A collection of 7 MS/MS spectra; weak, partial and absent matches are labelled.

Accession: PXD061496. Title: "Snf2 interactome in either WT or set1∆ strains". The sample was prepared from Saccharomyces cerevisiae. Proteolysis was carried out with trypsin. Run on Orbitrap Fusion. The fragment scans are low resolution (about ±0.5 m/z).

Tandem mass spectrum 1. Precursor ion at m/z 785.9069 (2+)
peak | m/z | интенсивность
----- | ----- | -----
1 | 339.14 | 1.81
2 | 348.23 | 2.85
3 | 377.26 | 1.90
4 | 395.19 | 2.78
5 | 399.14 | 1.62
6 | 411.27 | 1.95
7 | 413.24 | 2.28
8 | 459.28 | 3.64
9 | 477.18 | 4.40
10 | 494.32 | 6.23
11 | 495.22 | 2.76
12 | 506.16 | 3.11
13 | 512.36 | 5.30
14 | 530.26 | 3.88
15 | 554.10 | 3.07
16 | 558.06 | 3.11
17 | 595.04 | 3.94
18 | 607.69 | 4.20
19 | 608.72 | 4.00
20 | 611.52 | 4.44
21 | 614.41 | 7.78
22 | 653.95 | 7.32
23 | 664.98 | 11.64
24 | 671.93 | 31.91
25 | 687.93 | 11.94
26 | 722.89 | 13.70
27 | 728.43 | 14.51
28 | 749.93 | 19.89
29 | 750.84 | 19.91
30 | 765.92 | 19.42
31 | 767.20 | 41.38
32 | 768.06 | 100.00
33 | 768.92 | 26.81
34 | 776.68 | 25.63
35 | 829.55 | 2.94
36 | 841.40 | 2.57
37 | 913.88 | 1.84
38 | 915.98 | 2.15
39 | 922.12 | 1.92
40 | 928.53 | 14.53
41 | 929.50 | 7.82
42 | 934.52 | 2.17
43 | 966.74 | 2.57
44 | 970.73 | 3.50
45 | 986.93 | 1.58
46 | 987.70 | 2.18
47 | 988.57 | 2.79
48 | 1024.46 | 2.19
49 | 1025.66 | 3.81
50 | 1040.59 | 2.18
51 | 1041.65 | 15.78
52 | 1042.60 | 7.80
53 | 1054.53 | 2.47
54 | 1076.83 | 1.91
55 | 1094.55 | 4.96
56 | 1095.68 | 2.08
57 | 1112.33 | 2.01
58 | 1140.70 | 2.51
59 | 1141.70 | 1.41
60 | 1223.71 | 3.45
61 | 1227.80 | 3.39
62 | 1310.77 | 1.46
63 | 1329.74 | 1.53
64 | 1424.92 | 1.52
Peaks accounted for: y3 +SNK 348.23 | y4 +E 477.18 | y5 +H 614.41 | y7 +NL 841.40 | y8 +S 928.53 | y9 +L 1041.65 | y10 +V 1140.70 | y11 +S 1227.80 | y12^2 +T 664.98 | b5 530.26 | b10 1094.55 | b11 +E 1223.71 | y4-H2O 459.28 | b4-H2O 413.24 | b5-H2O 512.36 | precursor-H2O^2 776.68 | y8 M+1 929.50 | y9 M+1 1042.60 | b10 M+1 1095.68 | y10 M+1 1141.70
Top hit: EITSVLSNLHESNK
Probability: 99%
Order taken from the database: E1-I2, N8-L9, S12-K14

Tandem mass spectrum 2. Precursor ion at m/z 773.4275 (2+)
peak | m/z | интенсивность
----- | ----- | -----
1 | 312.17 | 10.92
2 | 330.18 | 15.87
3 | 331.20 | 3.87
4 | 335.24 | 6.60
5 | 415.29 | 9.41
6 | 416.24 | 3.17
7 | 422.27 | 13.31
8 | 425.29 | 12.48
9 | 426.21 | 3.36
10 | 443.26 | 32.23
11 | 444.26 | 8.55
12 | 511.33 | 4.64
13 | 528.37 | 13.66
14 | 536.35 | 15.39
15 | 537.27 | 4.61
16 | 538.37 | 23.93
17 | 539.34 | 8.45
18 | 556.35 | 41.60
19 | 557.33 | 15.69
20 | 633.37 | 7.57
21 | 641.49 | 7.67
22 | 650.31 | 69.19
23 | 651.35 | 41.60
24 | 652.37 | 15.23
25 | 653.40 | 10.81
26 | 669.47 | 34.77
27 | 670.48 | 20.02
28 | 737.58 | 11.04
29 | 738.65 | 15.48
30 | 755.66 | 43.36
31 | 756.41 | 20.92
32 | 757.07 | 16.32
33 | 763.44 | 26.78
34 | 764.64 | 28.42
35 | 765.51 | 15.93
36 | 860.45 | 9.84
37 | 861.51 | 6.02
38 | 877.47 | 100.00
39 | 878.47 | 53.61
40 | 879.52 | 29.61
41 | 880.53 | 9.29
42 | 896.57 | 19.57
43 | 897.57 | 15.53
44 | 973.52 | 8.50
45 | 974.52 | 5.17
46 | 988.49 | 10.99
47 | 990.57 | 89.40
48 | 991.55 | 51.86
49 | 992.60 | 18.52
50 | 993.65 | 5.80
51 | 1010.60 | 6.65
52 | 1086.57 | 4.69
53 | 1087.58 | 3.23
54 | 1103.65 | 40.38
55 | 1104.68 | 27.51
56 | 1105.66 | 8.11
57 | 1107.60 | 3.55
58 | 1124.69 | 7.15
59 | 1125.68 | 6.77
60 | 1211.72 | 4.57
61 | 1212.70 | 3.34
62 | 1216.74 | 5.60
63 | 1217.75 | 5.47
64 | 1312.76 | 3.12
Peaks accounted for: y3 +TSK 335.24 | y4 +S 422.27 | y5 +N 536.35 | y6 +N 650.31 | y7 +I 763.44 | y8 +N 877.47 | y9 +L 990.57 | y10 +I 1103.65 | y11 +I 1216.74 | b3 +LSE 330.18 | b4 +I 443.26 | b5 +I 556.35 | b6 +L 669.47 | b8 +NI 896.57 | b9 +N 1010.60 | b10 +N 1124.69 | b11 +S 1211.72 | b12 +T 1312.76 | y6-NH3 633.37 | y8-NH3 860.45 | y9-NH3 973.52 | y10-NH3 1086.57 | b3-H2O 312.17 | b4-H2O 425.29 | b5-H2O 538.37 | b10-NH3 1107.60 | a4 415.29 | a5 528.37 | a6 641.49 | precursor-H2O^2 764.64 | b4 M+1 444.26 | y5 M+1 537.27 | b5-H2O M+1 539.34 | b5 M+1 557.33 | b6 M+1 670.48 | y8-NH3 M+1 861.51 | y8 M+1 878.47 | y9-NH3 M+1 974.52 | y9 M+1 991.55 | y10-NH3 M+1 1087.58 | y10 M+1 1104.68 | b11 M+1 1212.70
Top hit: LSEIILNINNSTSK
Probability: 99%
Order taken from the database: L1-E3, S13-K14

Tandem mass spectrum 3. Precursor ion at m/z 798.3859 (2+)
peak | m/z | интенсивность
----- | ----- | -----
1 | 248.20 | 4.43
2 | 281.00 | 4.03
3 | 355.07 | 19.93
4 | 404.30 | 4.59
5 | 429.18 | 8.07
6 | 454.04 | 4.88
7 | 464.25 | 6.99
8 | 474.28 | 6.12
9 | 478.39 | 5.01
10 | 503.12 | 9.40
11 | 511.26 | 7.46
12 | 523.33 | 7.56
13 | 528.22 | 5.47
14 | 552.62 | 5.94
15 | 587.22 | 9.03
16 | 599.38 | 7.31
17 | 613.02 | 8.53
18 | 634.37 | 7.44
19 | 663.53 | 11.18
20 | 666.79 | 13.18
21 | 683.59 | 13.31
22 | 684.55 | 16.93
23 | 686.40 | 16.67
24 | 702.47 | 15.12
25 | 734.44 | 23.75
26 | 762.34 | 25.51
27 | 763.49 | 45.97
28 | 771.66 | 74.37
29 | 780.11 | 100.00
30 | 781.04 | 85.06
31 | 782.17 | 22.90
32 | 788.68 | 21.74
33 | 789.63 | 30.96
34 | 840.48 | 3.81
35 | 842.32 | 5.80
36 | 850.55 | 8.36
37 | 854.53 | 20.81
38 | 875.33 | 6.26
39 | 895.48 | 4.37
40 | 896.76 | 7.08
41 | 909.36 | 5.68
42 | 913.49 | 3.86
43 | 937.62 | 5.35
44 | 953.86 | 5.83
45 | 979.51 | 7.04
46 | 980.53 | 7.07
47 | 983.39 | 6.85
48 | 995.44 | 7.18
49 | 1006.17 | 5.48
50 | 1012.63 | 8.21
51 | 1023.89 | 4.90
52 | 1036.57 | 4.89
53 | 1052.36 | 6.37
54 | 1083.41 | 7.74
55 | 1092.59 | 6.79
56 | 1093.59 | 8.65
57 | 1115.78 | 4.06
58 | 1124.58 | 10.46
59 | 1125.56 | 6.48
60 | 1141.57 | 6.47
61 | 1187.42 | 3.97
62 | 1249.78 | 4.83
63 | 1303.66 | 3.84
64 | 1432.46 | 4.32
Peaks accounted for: y2 +TK 248.20 | y4 +TD 464.25 | y6 +GI 634.37 | y7 +E 763.49 | y8 +S 850.55 | y9 +E 979.51 | y10 +L 1092.59 | b6-H2O 599.38 | precursor-H2O^2 789.63
Top hit: SIDTSLESEGITDTK
Probability: 90%
Order taken from the database: S1-S5, G10-I11, T12-D13, T14-K15

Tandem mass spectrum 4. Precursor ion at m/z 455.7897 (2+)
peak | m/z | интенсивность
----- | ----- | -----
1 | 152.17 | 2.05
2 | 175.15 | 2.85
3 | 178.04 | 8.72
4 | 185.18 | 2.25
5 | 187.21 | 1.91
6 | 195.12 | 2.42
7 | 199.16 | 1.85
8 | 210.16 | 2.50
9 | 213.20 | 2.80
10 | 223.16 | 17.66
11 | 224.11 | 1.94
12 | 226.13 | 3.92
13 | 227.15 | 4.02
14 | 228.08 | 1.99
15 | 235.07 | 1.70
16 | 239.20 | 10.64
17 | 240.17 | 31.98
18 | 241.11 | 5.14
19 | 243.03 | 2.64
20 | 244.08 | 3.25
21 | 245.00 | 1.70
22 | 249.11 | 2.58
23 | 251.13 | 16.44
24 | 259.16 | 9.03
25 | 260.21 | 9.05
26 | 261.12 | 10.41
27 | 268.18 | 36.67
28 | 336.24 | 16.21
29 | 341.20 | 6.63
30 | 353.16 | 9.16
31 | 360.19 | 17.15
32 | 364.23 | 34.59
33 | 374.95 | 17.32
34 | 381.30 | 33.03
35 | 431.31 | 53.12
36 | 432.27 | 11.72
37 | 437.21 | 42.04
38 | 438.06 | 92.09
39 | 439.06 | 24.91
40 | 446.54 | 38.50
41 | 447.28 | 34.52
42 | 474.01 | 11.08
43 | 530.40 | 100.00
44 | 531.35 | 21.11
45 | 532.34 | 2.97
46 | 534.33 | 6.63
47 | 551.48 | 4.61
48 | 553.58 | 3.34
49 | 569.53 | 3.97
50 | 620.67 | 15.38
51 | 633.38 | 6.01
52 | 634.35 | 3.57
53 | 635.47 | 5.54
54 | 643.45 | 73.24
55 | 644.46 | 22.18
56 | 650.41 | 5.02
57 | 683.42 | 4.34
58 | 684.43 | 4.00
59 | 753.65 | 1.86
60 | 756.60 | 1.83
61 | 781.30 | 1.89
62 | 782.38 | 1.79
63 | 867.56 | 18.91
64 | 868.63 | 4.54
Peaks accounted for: y2 +NK 261.12 | y3 +V 360.19 | y4 +N 474.01 | b2 +LL 227.15 | b4 +PI 437.21 | b5 +N 551.48 | b6 +V 650.41 | y2-H2O 243.03 | y2-NH3 244.08 | b5-NH3 534.33 | b6-NH3 633.38 | a2 199.16 | precursor-H2O^2 446.54
Top hit: LLPINVNK
Probability: 90%
Order taken from the database: P3-I4, N7-K8

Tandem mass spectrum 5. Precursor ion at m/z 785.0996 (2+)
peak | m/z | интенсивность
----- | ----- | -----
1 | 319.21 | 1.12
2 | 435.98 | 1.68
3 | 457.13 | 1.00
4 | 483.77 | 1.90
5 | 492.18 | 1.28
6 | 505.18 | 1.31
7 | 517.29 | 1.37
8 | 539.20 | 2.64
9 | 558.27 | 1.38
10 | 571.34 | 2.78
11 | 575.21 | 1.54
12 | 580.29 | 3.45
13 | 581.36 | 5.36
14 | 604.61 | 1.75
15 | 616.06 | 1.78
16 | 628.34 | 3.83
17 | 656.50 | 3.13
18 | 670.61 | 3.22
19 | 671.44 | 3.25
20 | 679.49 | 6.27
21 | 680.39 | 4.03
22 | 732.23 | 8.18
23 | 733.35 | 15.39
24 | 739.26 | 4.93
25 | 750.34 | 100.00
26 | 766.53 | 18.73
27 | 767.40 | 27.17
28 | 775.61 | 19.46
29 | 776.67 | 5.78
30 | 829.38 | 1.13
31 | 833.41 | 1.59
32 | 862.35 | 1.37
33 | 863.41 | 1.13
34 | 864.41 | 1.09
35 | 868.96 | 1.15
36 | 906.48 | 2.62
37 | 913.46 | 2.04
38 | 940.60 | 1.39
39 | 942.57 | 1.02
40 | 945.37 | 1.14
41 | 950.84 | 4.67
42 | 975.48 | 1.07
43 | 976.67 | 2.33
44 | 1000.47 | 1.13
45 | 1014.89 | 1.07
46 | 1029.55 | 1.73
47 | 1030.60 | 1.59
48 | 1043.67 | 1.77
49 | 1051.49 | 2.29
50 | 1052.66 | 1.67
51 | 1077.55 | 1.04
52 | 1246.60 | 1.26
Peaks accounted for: no assignments
Top hit: not identified

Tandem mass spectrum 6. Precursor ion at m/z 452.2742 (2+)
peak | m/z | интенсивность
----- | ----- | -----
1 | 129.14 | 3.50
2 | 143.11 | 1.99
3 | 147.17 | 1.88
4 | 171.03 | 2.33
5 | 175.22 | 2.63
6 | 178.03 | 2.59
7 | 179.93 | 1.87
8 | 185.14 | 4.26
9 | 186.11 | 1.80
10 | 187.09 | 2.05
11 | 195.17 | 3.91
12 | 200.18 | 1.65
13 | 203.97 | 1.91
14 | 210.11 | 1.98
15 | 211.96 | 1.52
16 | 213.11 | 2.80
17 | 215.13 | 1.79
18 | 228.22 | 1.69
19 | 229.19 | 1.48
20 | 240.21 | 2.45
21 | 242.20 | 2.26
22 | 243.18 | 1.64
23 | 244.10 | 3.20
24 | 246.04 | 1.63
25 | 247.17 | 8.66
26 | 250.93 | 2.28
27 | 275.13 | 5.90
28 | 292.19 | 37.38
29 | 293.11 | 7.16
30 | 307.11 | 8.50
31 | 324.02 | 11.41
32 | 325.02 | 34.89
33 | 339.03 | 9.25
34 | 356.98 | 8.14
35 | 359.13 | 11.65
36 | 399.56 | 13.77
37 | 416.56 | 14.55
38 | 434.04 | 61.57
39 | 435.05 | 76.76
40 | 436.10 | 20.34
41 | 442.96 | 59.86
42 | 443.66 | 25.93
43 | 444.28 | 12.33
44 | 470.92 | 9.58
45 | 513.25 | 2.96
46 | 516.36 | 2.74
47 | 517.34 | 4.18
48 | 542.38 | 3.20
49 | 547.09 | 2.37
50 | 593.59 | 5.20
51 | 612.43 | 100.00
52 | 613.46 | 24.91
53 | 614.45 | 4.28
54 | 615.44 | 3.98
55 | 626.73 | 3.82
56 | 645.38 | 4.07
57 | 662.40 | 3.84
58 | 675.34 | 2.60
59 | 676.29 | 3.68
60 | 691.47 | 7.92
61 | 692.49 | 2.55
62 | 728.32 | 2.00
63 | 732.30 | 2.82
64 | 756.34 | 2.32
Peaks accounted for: no assignments
Top hit: unknown

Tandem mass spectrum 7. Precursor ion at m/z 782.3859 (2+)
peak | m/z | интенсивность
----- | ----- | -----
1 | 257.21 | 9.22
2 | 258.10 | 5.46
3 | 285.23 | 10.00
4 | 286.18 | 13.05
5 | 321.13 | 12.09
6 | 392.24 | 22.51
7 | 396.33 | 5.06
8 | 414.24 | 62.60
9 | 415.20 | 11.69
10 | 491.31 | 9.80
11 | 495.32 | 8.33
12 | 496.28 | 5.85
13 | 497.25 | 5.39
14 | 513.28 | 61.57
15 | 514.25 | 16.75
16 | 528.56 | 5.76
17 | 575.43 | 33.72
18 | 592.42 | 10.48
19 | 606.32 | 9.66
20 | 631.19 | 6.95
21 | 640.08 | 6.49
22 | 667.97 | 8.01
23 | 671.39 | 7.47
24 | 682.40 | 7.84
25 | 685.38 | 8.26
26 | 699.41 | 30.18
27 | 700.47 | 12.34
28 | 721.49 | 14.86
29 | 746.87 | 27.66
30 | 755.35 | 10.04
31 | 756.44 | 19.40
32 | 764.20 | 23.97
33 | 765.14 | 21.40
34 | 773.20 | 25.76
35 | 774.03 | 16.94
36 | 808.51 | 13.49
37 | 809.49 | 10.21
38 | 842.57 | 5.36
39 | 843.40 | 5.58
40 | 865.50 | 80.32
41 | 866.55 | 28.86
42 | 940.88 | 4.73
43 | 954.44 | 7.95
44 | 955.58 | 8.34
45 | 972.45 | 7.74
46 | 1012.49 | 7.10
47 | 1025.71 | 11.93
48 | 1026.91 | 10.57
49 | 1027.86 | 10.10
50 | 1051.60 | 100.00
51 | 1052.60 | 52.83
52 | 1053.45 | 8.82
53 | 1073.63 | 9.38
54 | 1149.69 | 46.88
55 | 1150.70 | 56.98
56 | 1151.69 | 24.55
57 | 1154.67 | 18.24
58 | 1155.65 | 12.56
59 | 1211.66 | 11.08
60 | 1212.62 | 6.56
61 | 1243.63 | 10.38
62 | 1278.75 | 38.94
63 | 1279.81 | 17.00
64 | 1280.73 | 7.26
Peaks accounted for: no assignments
Top hit: unknown